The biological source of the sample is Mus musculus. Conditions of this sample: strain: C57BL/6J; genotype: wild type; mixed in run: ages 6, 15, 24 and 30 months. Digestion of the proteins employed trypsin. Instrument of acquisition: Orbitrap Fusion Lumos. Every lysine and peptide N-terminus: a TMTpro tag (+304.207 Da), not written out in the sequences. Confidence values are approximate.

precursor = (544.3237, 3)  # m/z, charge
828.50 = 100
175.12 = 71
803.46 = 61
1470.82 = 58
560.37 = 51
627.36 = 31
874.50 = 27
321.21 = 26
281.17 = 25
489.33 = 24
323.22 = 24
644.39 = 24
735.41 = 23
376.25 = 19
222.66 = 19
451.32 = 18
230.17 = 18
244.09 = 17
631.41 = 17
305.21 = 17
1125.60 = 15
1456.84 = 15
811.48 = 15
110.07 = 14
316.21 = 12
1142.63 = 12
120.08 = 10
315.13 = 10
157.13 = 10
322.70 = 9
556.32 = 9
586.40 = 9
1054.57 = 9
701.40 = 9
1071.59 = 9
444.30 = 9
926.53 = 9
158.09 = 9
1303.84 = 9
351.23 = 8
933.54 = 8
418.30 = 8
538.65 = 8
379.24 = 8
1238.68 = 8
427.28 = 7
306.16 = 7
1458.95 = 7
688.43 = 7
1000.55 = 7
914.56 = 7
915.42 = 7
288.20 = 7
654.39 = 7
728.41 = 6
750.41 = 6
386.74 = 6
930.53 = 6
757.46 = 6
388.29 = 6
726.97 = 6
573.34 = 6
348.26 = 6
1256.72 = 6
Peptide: ALAAGDAIAEIRR (99%)
Precursor mass error: +0.4 ppm; Share of listed intensity explained: 63%; Cleavages seen: 11 of 12; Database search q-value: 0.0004; Protein: Dual specificity protein phosphatase 23 (Dusp23, Q6NT99); Location: 115-127; Protein's organism: Mus musculus; Measured neutral mass: 1629.949 Da
Matched peaks: 175.12: y1 +R; 444.30: y3 +IR; 222.66: y3^2; 573.34: y4 +E; 644.39: y5 +A; 322.70: y5^2; 757.46: y6 +I; 379.24: y6^2; 828.50: y7 +A; 1000.55: y9 +GD; 1071.59: y10 +A; 1142.63: y11 +A; 376.25: b1 +A; 489.33: b2 +L; 560.37: b3 +A; 631.41: b4 +A; 688.43: b5 +G; 803.46: b6 +D; 874.50: b7 +A; 1456.84: b12; 158.09: y1-NH3; 427.28: y3-NH3; 556.32: y4-NH3; 627.36: y5-NH3; 811.48: y7-NH3; 1054.57: y10-NH3; 1125.60: y11-NH3; 1238.68: y12-NH3; 348.26: a1; 538.65: prec-NH3^3; 244.09: internal-AGD; 315.13: internal-AAGD; 305.21: tag ion